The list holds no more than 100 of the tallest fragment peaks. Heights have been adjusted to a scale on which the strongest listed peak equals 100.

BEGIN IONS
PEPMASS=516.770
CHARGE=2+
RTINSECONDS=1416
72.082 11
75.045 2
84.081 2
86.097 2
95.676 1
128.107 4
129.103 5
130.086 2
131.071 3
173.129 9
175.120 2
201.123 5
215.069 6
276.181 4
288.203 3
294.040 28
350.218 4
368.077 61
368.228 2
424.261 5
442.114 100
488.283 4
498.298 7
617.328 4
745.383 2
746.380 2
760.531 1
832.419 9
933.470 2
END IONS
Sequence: VTSQEAEIR, 0.99
Modifications: none
Monoisotopic mass: 1031.5247 Da
Matched intensity: 18%
Bond coverage: 7 of 8
Precursor neutral mass: 1031.525 Da
Ions assigned: imm(V) at 72.082, imm(L/I) at 86.097, a2 at 173.129, y1 at 175.120, b2 at 201.123, y2 at 288.203, y4 at 488.283, y5 at 617.328, y6 at 745.383, y7 at 832.419, y8 at 933.470

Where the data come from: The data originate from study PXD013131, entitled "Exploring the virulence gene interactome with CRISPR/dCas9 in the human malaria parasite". The sample was prepared from Plasmodium falciparum 3D7. Experimental condition: strain: 3D7. The peptides come from proteins digested with trypsin. Tandem mass spectra were obtained on Q Exactive HF-X by means of HCD fragmentation.